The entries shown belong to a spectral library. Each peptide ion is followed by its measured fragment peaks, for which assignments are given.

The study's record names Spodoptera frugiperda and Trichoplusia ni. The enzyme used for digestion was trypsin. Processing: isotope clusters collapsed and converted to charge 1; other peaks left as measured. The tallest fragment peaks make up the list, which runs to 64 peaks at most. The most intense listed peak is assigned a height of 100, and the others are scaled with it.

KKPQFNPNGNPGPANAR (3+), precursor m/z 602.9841
110.072	5	?
115.087	7	?
120.081	7	F immonium
127.087	3	PG-CO internal
129.102	27	b2++
130.086	2	?
136.076	2	?
141.102	2	PA-CO internal
147.113	3	?
155.082	6	PG internal
157.134	4	?
167.082	3	?
169.097	3	PA internal
173.129	12	?
175.119	7	y1
184.108	2	NP-CO internal
185.128	3	?
198.124	3	PQ-CO internal
201.123	4	?
212.103	8	NP internal
222.160	2	?
226.119	16	PQ internal
235.071	3	?
246.157	2	y2
257.197	5	b2
269.126	4	PNG internal
321.119	3	?
360.200	3	y3
366.141	5	?
373.188	6	PQF internal
381.680	5	?
383.167	5	NPNG internal
431.237	4	y4
470.199	2	?
487.230	12	PQFN internal
511.263	3	y5-NH3
528.289	47	y5
545.777	2	?
546.275	2	?
568.283	2	y6-NH3
585.310	31	y6
622.334	2	?
629.381	2	b5
661.353	3	?
665.339	5	y7-NH3
682.363	100	y7
726.396	4	b6-NH3
743.421	7	b6
755.342	2	?
796.407	4	y8
833.449	4	?
853.429	7	y9
869.389	3	?
967.467	2	y10
994.512	2	b9-NH3
1011.538	4	b9
1019.516	7	?
1046.505	2	?
1064.525	5	y11
1090.541	2	?
1108.557	5	b10-NH3
1125.580	7	b10
1130.534	4	?
1203.639	10	?
How sure: confident, 99%

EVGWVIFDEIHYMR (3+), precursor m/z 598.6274
110.072	14	H immonium
120.081	43	F immonium
129.102	8	?
130.065	7	?
130.086	4	?
132.081	17	?
133.043	3	?
136.076	13	Y immonium
138.091	5	?
147.113	5	?
156.102	6	?
158.092	3	y1-NH3
159.092	59	W immonium
170.060	4	?
175.119	24	y1
183.113	39	?
185.165	38	VI-CO internal
187.086	17	?
197.128	5	?
198.103	5	?
199.180	3	?
201.086	3	?
201.123	74	a2
211.108	21	b2-H2O
212.101	6	?
213.159	12	VI internal
216.113	28	GW-CO internal
226.118	5	?
227.175	3	?
229.118	11	b2
233.165	17	?
235.108	4	FD-CO internal
240.134	3	?
241.133	3	?
244.108	76	GW internal
245.078	5	DE internal
258.162	9	?
263.103	11	FD internal
286.151	4	?
296.107	3	?
301.130	6	HY internal
306.159	9	y2
343.175	16	VGW internal
360.187	3	y5++
376.185	4	IFD internal
392.145	11	FDE internal
408.205	4	?
415.701	6	y6-H2O++
426.214	39	?
444.224	3	?
454.208	19	b4-H2O
469.223	24	y3
505.231	5	IFDE internal
537.315	5	?
581.336	3	?
589.255	4	y4-NH3
606.281	56	y4
719.365	24	y5
830.398	3	y6-H2O
848.408	33	y6
963.435	59	y7
1110.502	100	y8
1223.587	35	y9
1322.656	6	y10
How sure: confident, 99%

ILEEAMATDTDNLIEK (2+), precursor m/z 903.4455
129.102	13	y1-H2O
130.087	8	y1-NH3
136.075	6	?
147.113	18	y1
155.082	9	?
175.119	8	?
199.181	100	a2
201.087	14	EA internal
203.085	9	AM internal
213.086	6	?
215.139	16	LE-CO internal
227.175	74	b2
228.134	7	NL internal
231.098	6	EE-CO internal
241.082	12	EE-H2O internal
243.134	40	LE internal
254.150	15	?
258.145	18	y2-H2O
259.093	27	EE internal
276.155	19	y2
284.124	6	?
312.119	25	EEA-H2O internal
314.171	10	?
325.224	6	?
330.128	56	EEA internal
353.219	9	?
356.218	23	b3
367.161	10	?
372.176	27	LEE internal
389.240	19	y3
415.215	9	?
420.228	17	?
425.199	6	?
443.158	6	?
443.212	46	LEEA internal
444.282	7	?
461.168	7	EEAM internal
485.262	10	b4
502.324	13	y4
511.276	10	?
528.306	6	a5
550.272	11	?
556.299	14	b5
559.236	11	?
574.253	7	?
604.323	8	?
616.369	27	y5
643.268	7	?
660.283	13	?
714.292	6	?
756.364	9	?
774.385	6	?
832.441	25	y7
862.359	7	?
947.469	24	y8
1048.515	51	y9
1101.542	9	y10-H2O
1119.553	55	y10
1232.583	6	y11-H2O
1250.593	39	y11
1321.634	23	y12
1381.673	25	?
1450.673	10	y13
1592.763	6	?
How sure: confident, 99%

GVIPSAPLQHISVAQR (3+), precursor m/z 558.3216
110.071	58	H immonium
120.081	32	?
129.102	54	a2
130.086	16	?
136.076	22	?
143.118	7	?
147.113	32	?
157.097	34	b2
157.133	8	?
167.081	26	PS-H2O internal
169.097	7	AP internal
175.119	23	y1
183.149	23	IP-CO internal
185.092	16	PS internal
185.128	6	?
185.165	10	?
201.123	7	IS internal
211.144	15	IP internal
215.139	8	?
219.149	5	?
225.159	5	?
233.164	14	?
238.118	22	?
243.133	16	?
245.129	5	?
246.180	6	?
249.098	6	?
256.134	29	?
260.197	6	?
261.159	6	?
270.180	7	b3
285.136	16	?
300.155	39	?
317.218	34	?
339.203	25	PLQ internal
374.213	11	y3
380.209	6	?
385.244	22	?
413.241	6	?
446.261	7	?
448.264	7	?
460.756	8	y8-H2O++
473.284	7	y4
476.262	7	PLQH internal
490.303	12	?
560.314	61	y5
589.345	6	PLQHI internal
594.323	6	PSAPLQ internal
626.327	12	?
673.398	41	y6
731.383	17	?
810.457	68	y7
899.512	7	?
921.490	6	y8-NH3
921.497	13	?
938.515	28	y8
1051.597	15	y9
1131.629	12	y10-NH3
1148.652	100	y10
1201.669	6	y11-H2O
1219.688	24	y11
1288.709	5	y12-H2O
1306.721	20	y12
1403.773	28	y13
How sure: confident, 99%

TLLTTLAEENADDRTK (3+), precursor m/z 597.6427
129.102	2	y1-H2O
130.086	2	y1-NH3
142.123	4	?
143.118	4	?
147.113	2	y1
152.107	1	?
157.097	1	?
157.134	2	LA-CO internal
169.134	3	?
173.092	2	AE-CO internal
173.129	3	?
175.107	3	TT-CO internal
185.092	6	TT-H2O internal
185.129	3	LA internal
187.144	100	a2
197.129	5	b2-H2O
199.180	2	?
201.087	3	AE internal
203.103	4	TT internal
215.139	36	b2
254.150	1	?
268.166	1	TLA-H2O internal
276.166	1	?
280.166	5	?
286.176	3	TLA internal
298.176	18	LTT-H2O internal
314.170	1	LAE internal
316.187	4	LTT internal
328.223	2	b3
369.213	2	?
387.225	2	TTLA internal
391.194	1	?
398.242	2	?
401.277	1	?
404.262	7	y3
411.260	2	b4-H2O
519.289	10	y4
634.315	5	y5
705.352	6	y6
795.474	1	?
802.368	2	y7-NH3
819.395	12	y7
930.425	4	y8-H2O
931.413	3	y8-NH3
948.436	13	y8
1020.425	2	?
1059.469	4	y9-H2O
1077.480	17	y9
1112.495	2	?
1130.497	1	?
1130.507	1	y10-H2O
1131.497	4	y10-NH3
1148.518	28	y10
1243.583	1	y11-H2O
1261.602	10	y11
1344.635	2	y12-H2O
1362.649	9	y12
1427.670	1	?
1463.696	7	y13
1576.781	4	y14
How sure: confident, 99%

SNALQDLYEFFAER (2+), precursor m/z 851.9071
115.050	2	?
116.071	2	?
120.081	10	F immonium
129.103	3	?
131.118	2	?
136.076	8	Y immonium
147.113	3	?
157.061	4	?
157.134	6	AL-CO internal
158.092	4	y1-NH3
167.045	2	?
174.088	3	a2
175.119	25	y1
184.072	2	b2-H2O
185.056	5	b2-NH3
185.129	5	AL internal
186.088	3	NA internal
197.128	2	?
201.087	2	AE internal
201.124	2	?
202.082	82	b2
204.135	2	?
226.083	2	?
228.098	6	?
242.150	4	LQ internal
244.093	8	QD internal
245.124	4	a3
255.109	5	b3-H2O
256.092	5	b3-NH3
273.119	100	b3
293.113	4	YE internal
299.170	3	NAL internal
304.161	5	y2
313.188	2	ALQ internal
340.153	2	?
341.182	13	?
351.203	2	?
357.174	13	LQD internal
358.214	3	?
368.193	2	b4-H2O
369.176	4	b4-NH3
375.199	11	y3
386.203	7	b4
392.181	2	DLY internal
428.216	2	ALQD internal
440.182	2	YEF internal
505.238	2	y4-NH3
522.268	10	y4
571.320	2	?
612.264	3	b6-NH3
652.306	2	y5-NH3
669.335	25	y5
780.365	3	y6-H2O
798.378	21	y6
961.440	45	y7
1013.423	2	?
1074.526	37	y8
1172.529	2	y9-NH3
1189.553	54	y9
1299.600	8	y10-H2O
1300.587	20	y10-NH3
1317.611	45	y10
1430.694	16	y11
1501.731	5	y12
How sure: confident, 99%